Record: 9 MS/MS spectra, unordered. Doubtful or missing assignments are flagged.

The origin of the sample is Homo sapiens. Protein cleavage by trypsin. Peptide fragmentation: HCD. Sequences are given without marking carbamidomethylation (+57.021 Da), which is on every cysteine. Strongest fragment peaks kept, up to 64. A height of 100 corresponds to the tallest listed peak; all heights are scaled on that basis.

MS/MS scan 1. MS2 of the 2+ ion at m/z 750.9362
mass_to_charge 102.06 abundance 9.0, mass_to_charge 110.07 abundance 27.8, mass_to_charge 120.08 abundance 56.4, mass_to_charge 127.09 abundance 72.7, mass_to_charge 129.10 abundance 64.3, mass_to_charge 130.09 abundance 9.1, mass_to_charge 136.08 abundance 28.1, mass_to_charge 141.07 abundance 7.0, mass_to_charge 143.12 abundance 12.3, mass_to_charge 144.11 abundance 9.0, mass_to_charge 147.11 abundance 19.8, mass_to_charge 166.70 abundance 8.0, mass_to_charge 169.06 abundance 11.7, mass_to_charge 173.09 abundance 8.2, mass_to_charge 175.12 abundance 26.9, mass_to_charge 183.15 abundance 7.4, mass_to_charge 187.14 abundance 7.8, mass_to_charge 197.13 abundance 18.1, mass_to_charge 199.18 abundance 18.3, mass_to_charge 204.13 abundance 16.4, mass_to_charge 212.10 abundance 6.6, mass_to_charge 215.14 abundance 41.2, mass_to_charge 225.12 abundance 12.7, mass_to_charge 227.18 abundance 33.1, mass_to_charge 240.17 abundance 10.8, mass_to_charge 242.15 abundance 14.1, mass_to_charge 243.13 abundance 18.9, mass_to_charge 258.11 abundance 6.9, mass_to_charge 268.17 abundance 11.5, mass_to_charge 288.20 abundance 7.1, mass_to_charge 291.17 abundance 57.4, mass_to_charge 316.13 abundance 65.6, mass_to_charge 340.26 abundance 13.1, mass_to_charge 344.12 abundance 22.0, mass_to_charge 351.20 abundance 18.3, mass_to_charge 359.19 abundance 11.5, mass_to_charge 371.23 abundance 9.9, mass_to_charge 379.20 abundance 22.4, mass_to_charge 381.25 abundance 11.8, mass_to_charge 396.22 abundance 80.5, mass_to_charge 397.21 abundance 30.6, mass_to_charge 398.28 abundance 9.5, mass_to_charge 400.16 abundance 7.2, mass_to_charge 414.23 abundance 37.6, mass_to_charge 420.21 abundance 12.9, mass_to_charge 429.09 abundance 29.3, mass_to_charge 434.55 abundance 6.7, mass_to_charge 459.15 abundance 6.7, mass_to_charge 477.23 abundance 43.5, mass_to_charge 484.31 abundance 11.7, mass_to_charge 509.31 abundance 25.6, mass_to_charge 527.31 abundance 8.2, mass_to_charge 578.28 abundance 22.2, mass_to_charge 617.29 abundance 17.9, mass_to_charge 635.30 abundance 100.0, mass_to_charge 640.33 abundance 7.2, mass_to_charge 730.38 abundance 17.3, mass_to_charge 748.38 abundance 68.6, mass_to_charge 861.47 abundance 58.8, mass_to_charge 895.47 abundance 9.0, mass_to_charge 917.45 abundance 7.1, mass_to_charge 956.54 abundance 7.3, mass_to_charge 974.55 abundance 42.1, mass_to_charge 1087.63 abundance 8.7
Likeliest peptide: ELK[+43.0058]LLLLGTGESGK
Confidence: 80%
Not ruled out: [+43.0058]-ELKLLLLGTGESGK (20%)
Localization is not certain.
Peaks accounted for (first sequence): y1 at 147.11; y2 at 204.13; y3 at 291.17; y4 at 420.21; y5 at 477.23; y6 at 578.28; y7 at 635.30; y8 at 748.38; y9 at 861.47; y10 at 974.55; y11 at 1087.63; b2 at 243.13; b3 at 414.23; y1-H2O at 129.10; y1-NH3 at 130.09; y7-H2O at 617.29; y8-H2O at 730.38; y10-H2O at 956.54; b2-H2O at 225.12; b3-H2O at 396.22; b3-NH3 at 397.21; b4-H2O at 509.31; a1 at 102.06; a2 at 215.14; int LL-CO at 199.18; int LL at 227.18; int LLL at 340.26; int LK[+43.0058]L at 398.28

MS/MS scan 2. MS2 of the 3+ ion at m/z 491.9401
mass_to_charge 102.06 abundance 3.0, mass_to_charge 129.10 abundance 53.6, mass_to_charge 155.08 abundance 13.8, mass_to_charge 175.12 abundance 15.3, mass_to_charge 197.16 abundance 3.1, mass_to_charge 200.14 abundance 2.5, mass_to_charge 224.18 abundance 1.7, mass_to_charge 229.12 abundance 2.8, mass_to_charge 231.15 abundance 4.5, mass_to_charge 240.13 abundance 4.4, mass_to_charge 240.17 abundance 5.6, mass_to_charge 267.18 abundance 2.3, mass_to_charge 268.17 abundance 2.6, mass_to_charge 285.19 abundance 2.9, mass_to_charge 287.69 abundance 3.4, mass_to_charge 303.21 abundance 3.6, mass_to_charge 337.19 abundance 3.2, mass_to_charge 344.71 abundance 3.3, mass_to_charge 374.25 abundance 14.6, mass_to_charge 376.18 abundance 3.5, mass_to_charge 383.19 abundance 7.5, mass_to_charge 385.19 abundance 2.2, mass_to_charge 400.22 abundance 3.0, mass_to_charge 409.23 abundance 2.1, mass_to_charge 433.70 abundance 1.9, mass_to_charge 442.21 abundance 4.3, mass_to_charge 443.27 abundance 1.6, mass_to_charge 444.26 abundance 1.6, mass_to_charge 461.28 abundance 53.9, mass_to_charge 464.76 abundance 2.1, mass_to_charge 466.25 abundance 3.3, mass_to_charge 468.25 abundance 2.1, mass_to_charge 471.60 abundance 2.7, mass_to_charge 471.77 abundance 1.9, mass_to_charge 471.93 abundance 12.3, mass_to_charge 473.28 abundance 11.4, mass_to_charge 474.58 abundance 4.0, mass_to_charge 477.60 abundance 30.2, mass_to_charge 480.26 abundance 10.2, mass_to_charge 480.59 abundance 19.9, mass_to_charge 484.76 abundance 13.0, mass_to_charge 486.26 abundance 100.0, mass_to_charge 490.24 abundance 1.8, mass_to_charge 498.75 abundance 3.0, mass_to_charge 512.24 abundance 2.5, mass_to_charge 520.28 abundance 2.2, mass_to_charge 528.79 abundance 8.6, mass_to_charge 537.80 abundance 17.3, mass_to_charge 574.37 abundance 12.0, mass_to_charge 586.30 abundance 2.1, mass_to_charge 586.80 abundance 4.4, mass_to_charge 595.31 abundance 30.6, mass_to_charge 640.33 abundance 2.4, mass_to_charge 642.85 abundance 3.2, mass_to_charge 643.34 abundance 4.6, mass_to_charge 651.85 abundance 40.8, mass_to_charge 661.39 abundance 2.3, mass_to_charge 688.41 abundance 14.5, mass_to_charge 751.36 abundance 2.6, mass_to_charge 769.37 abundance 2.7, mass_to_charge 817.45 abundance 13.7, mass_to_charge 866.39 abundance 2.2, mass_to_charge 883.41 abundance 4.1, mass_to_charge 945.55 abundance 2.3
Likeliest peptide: [+43.0058]-KLDEKENLSAKR
Confidence: 99%
Molecular formula: C61H108N20O22; Precursor mass error: +2.6 ppm; Share of listed intensity explained: 68%; Residues the ladder does not order: none
Peaks accounted for: y1 at 175.12; y2 at 303.21; y3 at 374.25; y4 at 461.28; y4++ at 231.15; y5 at 574.37; y5++ at 287.69; y6 at 688.41; y6++ at 344.71; y7 at 817.45; y7++ at 409.23; y8 at 945.55; y8++ at 473.28; y9++ at 537.80; y10++ at 595.31; y11++ at 651.85; b2 at 285.19; b3 at 400.22; b10++ at 586.30; y4-H2O at 443.27; y4-NH3 at 444.26; y8-NH3++ at 464.76; y9-H2O++ at 528.79; y10-NH3++ at 586.80; y11-H2O++ at 642.85; y11-NH3++ at 643.34; b2-H2O at 267.18; b2-NH3 at 268.17; b3-NH3 at 383.19; b4-NH3 at 512.24; b5-NH3 at 640.33; b6-NH3 at 769.37; b6-NH3++ at 385.19; b7-NH3 at 883.41; b7-NH3++ at 442.21; b8-NH3++ at 498.75; precursor-NH3+++ at 486.26; int AK at 200.14; int LD at 229.12; imm. E at 102.06

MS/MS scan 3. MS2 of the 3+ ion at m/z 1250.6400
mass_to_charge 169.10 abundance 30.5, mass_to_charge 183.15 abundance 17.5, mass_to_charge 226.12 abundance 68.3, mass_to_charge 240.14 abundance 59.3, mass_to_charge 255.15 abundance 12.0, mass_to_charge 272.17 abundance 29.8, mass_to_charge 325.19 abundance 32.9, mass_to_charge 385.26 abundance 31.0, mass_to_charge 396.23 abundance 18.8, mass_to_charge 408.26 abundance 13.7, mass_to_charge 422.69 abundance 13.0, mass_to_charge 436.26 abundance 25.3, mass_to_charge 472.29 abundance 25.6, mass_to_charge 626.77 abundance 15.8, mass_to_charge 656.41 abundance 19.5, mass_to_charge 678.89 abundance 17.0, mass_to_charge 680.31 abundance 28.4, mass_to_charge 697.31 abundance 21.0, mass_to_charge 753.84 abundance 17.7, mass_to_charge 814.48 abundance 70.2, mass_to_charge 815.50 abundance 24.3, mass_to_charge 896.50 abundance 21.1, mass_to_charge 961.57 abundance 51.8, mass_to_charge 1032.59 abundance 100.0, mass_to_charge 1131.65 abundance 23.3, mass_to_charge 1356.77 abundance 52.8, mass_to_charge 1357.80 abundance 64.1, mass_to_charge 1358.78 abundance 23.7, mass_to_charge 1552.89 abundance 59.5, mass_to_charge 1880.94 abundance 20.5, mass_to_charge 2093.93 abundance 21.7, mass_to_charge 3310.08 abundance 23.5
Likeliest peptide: DGQEGPIGPPGPQGEQGVEGAPAAPVPQVAFSAALSLPR isolated at M+1
Confidence: 65%
Not ruled out: DGQEGPIGPPGPQGEQ[+0.9840]GVEGAPAAPVPQVAFSAALSLPR (10%); DGQEGPIGPPGPQ[+0.9840]GEQGVEGAPAAPVPQVAFSAALSLPR (10%)
Peaks accounted for (first sequence): y2 at 272.17; y3 at 385.26; y4 at 472.29; y6 at 656.41; y8 at 814.48; y10 at 1032.59; y11 at 1131.65; y13 at 1356.77; y13++ at 678.89; y15 at 1552.89; y18++ at 896.50; b7 at 697.31; y2-NH3 at 255.15; int AP at 169.10; int PQ at 226.12; int APA at 240.14; int VPQ at 325.19; int PQVA at 396.23; int PAAPV at 436.26

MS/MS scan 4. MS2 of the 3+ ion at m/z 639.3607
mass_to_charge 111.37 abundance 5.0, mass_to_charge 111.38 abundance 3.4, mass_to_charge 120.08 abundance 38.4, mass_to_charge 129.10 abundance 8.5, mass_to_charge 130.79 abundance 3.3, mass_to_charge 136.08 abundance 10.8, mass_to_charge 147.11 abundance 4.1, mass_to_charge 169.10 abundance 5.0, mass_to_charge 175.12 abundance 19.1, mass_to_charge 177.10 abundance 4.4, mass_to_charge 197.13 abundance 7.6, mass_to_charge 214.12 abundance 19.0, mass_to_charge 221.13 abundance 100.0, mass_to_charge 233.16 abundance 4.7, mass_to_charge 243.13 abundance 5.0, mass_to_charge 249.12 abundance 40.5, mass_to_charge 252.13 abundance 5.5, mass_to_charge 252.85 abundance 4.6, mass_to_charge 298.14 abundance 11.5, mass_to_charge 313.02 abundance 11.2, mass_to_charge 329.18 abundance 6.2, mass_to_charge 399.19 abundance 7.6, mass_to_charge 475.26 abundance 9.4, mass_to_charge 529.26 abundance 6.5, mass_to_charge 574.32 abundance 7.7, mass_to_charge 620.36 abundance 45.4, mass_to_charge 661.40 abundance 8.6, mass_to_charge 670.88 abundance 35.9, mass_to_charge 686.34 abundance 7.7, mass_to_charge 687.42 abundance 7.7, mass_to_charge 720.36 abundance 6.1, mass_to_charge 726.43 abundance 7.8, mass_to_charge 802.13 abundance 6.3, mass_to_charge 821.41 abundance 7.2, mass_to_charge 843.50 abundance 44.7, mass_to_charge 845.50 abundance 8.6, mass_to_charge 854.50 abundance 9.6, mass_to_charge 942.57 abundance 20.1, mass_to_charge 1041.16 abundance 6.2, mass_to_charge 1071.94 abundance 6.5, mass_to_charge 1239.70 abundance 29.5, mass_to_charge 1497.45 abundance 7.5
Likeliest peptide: TFVNITPAEVGVLVGKDR isolated at M+1
Confidence: 90%
Molecular formula: C86H143N23O26; Share of listed intensity explained: 71%; Residues the ladder does not order: T1-F2, V3-I5, P7-E9, G11-V12, G15-D17
Peaks accounted for: y1 at 175.12; y4 at 475.26; y5 at 574.32; y6 at 687.42; y8 at 843.50; y9 at 942.57; y12 at 1239.70; y12++ at 620.36; y13++ at 670.88; b2 at 249.12; a2 at 221.13; int PA at 169.10; int VN at 214.12; int PAE at 298.14; imm. F at 120.08

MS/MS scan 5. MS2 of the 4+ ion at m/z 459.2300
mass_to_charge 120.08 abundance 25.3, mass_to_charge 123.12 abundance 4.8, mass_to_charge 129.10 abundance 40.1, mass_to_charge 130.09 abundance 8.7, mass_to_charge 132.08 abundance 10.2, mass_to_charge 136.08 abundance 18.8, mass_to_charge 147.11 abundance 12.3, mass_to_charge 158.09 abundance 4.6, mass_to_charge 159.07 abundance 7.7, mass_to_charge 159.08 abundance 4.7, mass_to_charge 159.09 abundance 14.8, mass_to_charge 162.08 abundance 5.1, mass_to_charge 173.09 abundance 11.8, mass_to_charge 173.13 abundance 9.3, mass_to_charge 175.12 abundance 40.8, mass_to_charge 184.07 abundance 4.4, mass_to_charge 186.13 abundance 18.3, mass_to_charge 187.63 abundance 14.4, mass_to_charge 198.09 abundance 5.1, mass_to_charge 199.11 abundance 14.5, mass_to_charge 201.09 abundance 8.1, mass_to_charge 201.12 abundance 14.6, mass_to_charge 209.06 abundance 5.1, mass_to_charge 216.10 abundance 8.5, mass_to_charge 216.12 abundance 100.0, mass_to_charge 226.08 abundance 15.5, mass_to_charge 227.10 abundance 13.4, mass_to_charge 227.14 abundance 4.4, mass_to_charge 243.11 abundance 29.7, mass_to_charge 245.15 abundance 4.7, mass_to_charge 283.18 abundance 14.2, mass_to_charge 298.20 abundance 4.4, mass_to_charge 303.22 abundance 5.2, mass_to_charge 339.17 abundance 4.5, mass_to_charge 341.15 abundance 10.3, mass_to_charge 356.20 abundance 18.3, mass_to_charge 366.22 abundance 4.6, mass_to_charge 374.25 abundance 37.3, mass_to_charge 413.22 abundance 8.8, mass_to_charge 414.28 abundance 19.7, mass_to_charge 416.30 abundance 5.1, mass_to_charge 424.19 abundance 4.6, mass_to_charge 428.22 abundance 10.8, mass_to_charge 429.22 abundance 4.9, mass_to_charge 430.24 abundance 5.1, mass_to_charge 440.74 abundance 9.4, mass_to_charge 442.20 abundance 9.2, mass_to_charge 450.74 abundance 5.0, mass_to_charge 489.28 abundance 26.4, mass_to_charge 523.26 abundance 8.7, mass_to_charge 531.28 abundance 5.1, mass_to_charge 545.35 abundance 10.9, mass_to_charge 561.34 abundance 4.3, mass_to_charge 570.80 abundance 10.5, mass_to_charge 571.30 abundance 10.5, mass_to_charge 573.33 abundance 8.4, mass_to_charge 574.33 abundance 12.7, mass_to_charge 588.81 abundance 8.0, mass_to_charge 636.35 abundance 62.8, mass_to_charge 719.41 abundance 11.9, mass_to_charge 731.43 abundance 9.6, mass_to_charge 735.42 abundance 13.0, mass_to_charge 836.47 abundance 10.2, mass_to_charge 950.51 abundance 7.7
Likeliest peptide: NQVAMNPQ[+0.9840]NTVFDAKR
Confidence: 60%
Not ruled out: NQVAMN[+0.9840]PQNTVFDAKR (20%); NQVAMNPQN[+0.9840]TVFDAKR (15%)
Localization is not certain.
Peaks accounted for (first sequence): y1 at 175.12; y2 at 303.22; y3 at 374.25; y3++ at 187.63; y4 at 489.28; y5 at 636.35; y6 at 735.42; y7 at 836.47; y8 at 950.51; y10++ at 588.81; b2 at 243.11; b4 at 413.22; y1-NH3 at 158.09; y9-H2O++ at 531.28; b2-NH3 at 226.08; int NPQ[+0.9840] at 341.15; imm. F at 120.08

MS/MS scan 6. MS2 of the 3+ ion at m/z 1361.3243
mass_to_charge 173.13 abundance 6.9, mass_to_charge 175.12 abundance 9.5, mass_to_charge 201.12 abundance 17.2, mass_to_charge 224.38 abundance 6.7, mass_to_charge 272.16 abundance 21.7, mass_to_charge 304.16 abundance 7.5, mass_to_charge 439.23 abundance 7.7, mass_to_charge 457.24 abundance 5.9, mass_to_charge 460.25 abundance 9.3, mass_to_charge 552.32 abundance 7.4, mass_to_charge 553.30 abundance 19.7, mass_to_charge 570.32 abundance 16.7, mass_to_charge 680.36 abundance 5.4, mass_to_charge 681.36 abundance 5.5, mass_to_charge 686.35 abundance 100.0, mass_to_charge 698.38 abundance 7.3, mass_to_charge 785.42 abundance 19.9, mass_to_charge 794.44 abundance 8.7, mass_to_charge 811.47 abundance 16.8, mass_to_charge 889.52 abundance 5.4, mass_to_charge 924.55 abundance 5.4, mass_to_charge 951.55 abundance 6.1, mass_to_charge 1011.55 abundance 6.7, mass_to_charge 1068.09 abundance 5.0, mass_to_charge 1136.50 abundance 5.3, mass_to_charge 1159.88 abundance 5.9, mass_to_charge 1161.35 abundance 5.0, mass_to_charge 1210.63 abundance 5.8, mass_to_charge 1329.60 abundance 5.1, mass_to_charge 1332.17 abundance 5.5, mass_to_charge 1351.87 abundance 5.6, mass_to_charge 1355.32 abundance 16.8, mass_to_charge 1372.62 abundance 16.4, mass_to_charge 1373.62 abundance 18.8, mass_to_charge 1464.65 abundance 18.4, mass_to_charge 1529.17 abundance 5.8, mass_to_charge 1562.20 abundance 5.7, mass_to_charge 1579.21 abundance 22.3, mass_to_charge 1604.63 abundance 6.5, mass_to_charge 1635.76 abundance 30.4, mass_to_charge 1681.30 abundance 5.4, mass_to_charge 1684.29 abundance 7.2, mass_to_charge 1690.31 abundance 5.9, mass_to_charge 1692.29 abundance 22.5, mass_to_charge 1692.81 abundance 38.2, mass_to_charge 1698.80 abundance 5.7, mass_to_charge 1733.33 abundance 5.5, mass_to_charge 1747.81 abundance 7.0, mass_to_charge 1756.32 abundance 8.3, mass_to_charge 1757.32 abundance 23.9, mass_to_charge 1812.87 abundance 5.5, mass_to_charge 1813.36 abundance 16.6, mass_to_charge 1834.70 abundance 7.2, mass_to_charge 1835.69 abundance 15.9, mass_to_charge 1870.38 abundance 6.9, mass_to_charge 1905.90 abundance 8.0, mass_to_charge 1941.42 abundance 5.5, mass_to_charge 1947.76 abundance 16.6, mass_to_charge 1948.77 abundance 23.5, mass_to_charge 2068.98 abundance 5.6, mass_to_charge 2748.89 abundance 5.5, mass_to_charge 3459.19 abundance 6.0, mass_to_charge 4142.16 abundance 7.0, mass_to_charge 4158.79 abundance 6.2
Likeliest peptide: SLAANLQLLTQGQSEQ[+0.9840]KPLILTEDDDEDDDVPEGVER
Confidence: 60%
Not ruled out: SLAANLQLLTQ[+0.9840]GQSEQKPLILTEDDDEDDDVPEGVER (35%)
Localization is not certain.
Peaks accounted for (first sequence): y1 at 175.12; y2 at 304.16; y4 at 460.25; y6 at 686.35; y7 at 785.42; y14 at 1604.63; y16 at 1834.70; y24++ at 1372.62; y27++ at 1529.17; y30++ at 1692.81; y32++ at 1813.36; y33++ at 1870.38; y34++ at 1905.90; y35++ at 1941.42; b2 at 201.12; b3 at 272.16; b5 at 457.24; b6 at 570.32; b7 at 698.38; b8 at 811.47; b9 at 924.55; b19++ at 1011.55; b20++ at 1068.09; b31++ at 1698.80; y30-NH3++ at 1684.29; y31-H2O++ at 1747.81; b5-H2O at 439.23; b6-H2O at 552.32; b6-NH3 at 553.30; b7-NH3 at 681.36; b8-NH3 at 794.44; b31-NH3++ at 1690.31; a2 at 173.13; precursor-H2O+++ at 1355.32

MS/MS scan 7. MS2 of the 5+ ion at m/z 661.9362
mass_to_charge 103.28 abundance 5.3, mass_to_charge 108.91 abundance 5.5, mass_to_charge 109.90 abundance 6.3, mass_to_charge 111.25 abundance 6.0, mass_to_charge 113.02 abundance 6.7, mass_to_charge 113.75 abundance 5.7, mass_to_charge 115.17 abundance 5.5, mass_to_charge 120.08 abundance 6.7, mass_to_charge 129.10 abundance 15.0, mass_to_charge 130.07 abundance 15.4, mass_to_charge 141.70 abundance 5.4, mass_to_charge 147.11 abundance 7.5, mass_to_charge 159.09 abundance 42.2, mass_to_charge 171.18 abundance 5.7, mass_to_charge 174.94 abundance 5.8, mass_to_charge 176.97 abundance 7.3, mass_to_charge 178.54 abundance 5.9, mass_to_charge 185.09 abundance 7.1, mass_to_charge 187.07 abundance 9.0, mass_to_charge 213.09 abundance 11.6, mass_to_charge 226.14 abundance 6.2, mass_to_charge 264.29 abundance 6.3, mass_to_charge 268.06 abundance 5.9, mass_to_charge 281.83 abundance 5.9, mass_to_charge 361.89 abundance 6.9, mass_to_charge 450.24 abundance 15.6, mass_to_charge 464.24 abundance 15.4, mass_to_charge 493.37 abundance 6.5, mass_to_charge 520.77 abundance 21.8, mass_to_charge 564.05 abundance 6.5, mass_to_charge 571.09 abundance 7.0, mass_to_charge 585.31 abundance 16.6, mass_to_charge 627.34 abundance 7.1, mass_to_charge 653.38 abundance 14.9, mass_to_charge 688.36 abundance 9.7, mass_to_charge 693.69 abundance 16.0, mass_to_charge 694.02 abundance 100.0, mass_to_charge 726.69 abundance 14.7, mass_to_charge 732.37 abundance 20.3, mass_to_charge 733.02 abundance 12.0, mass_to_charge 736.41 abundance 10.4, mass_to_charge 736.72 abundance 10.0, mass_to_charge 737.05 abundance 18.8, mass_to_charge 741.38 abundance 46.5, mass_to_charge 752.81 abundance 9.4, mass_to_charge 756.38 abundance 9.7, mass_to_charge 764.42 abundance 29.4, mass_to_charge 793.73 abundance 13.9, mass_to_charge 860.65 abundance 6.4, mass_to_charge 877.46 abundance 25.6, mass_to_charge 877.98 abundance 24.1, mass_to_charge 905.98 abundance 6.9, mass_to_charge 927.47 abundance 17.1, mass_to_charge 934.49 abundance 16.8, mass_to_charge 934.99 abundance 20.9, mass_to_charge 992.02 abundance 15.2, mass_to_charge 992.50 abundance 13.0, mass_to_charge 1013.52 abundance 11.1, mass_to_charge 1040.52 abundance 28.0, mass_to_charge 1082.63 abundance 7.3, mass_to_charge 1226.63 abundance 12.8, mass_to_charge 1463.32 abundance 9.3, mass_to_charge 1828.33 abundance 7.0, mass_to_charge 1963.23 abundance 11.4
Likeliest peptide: KIDAAQNWLADPN[+0.9840]GGPEGEEQIRGALAEARK
Confidence: 90%
Molecular formula: C141H225N43O49; Precursor mass error: +0.3 ppm; Share of listed intensity explained: 53%; Residues the ladder does not order: K1-Q6, L9-A10, P12-N13, P16-E17, G18-R30
Peaks accounted for: y1 at 147.11; y14++ at 764.42; y16++ at 877.46; y16+++ at 585.31; y17++ at 905.98; y18++ at 934.49; y20++ at 1040.52; y20+++ at 694.02; y21+++ at 732.37; y23+++ at 793.73; b6 at 627.34; b7 at 741.38; b8 at 927.47; b8++ at 464.24; b11 at 1226.63; y1-H2O at 129.10; int DP-CO at 185.09; int DA at 187.07; int DP at 213.09; imm. W at 159.09; y18++ iso1 at 934.99

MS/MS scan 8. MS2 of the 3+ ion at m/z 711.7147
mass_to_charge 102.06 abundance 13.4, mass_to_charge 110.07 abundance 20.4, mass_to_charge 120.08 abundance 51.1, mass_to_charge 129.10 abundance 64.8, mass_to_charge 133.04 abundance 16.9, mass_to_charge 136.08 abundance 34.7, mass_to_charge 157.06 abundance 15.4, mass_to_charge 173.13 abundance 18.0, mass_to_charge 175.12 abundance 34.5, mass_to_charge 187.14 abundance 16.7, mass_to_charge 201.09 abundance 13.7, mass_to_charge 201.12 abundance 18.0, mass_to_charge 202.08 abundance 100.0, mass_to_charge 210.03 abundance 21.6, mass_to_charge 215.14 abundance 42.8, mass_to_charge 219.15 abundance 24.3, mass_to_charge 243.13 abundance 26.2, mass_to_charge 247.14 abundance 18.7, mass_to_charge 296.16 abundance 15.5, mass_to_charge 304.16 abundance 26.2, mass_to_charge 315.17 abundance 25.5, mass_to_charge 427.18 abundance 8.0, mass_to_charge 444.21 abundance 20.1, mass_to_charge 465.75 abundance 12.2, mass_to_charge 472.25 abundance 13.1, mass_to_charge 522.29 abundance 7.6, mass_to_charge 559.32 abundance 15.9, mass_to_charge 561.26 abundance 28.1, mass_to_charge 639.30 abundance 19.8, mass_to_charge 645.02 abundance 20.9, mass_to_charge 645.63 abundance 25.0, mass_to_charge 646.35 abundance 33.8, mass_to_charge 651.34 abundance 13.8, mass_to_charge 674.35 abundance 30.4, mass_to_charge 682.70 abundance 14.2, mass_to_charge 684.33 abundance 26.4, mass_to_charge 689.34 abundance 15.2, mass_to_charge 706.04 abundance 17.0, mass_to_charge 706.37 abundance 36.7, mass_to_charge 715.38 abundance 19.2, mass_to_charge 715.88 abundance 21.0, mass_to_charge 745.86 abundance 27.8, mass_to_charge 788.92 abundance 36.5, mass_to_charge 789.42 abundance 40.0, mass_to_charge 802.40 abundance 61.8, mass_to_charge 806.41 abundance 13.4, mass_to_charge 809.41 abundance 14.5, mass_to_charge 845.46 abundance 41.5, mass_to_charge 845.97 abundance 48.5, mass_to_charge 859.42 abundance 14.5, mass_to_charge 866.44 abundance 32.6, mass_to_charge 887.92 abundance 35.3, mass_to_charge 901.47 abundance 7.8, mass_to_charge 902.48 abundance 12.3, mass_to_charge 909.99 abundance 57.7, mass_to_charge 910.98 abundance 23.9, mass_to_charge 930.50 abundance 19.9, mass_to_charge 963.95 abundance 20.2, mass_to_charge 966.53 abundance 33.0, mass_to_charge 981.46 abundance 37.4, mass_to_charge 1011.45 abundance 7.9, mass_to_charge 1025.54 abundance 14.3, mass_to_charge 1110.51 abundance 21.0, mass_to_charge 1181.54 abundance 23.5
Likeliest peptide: SNLELFKEELKQIQEER
Confidence: 99%
Molecular formula: C93H153N25O32; Precursor mass error: +5.1 ppm; Share of listed intensity explained: 55%; Residues the ladder does not order: Q14-E15
Peaks accounted for: y1 at 175.12; y2 at 304.16; y4 at 561.26; y5 at 674.35; y6 at 802.40; y7 at 930.50; y7++ at 465.75; y8++ at 522.29; y10++ at 651.34; y11++ at 715.38; y12++ at 788.92; y13++ at 845.46; y14++ at 909.99; y15++ at 966.53; y16+++ at 682.70; b2 at 202.08; b3 at 315.17; b4 at 444.21; y11-H2O++ at 706.37; y14-NH3++ at 901.47; b4-NH3 at 427.18; b8-H2O++ at 472.25; precursor-NH3+++ at 706.04; int LE-CO at 215.14; int LE at 243.13; imm. E at 102.06; imm. F at 120.08; y11++ iso1 at 715.88; y12++ iso1 at 789.42; y13++ iso1 at 845.97

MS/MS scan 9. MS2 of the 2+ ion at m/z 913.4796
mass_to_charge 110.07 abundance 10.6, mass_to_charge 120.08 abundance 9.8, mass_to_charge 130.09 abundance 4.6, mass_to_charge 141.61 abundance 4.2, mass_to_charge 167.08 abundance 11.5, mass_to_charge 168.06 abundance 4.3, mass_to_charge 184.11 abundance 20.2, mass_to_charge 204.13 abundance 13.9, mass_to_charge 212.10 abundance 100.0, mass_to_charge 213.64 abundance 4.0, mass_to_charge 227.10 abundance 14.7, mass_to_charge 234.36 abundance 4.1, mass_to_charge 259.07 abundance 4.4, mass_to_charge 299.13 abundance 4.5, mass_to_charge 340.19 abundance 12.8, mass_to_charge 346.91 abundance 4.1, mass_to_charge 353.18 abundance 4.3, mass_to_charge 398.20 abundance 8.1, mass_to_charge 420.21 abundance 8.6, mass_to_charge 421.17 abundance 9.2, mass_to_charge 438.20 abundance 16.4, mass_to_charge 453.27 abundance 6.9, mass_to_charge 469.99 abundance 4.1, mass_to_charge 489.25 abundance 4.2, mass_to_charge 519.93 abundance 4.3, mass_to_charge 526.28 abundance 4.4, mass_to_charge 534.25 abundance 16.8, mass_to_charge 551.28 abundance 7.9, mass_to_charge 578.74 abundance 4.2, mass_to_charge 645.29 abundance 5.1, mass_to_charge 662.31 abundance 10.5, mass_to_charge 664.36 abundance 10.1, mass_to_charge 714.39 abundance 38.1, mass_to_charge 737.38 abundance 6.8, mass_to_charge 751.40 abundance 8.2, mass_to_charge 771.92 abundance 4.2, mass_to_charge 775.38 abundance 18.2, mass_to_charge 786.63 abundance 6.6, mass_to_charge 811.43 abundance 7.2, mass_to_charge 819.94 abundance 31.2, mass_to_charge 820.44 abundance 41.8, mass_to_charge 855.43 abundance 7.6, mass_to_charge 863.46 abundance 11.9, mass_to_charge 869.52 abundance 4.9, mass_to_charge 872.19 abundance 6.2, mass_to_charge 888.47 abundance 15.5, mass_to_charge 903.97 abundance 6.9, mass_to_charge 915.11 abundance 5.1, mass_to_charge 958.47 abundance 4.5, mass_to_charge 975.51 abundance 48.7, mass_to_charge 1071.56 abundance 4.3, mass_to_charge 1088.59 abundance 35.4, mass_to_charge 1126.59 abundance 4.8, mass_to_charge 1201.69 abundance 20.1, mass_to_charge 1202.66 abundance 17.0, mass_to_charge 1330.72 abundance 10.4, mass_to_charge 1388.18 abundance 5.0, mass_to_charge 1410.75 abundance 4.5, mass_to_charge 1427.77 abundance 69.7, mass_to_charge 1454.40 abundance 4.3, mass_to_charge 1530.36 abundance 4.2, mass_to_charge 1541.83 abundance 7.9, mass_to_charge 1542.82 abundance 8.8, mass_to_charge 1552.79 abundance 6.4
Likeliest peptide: VSPNPELLSLLQNSEGK isolated at M+1
Confidence: 85%
Molecular formula: C79H133N21O28; Share of listed intensity explained: 78%; Residues the ladder does not order: S14-E15, G16-K17
Peaks accounted for: y2 at 204.13; y4 at 420.21; y5 at 534.25; y6 at 662.31; y7 at 775.38; y8 at 888.47; y9 at 975.51; y10 at 1088.59; y11 at 1201.69; y12 at 1330.72; y13 at 1427.77; y13++ at 714.39; y14 at 1541.83; y15++ at 819.94; y16++ at 863.46; b4 at 398.20; b7 at 737.38; y1-NH3 at 130.09; y6-NH3 at 645.29; y9-NH3 at 958.47; y10-NH3 at 1071.56; y13-NH3 at 1410.75; y15-NH3++ at 811.43; precursor-H2O++ at 903.97; int PN-CO at 184.11; int PN at 212.10; int PE at 227.10; int SPN at 299.13; int PEL at 340.19; int PNPE at 438.20; int PELL at 453.27; int PNPEL at 551.28; y15++ iso1 at 820.44; y14 iso1 at 1542.82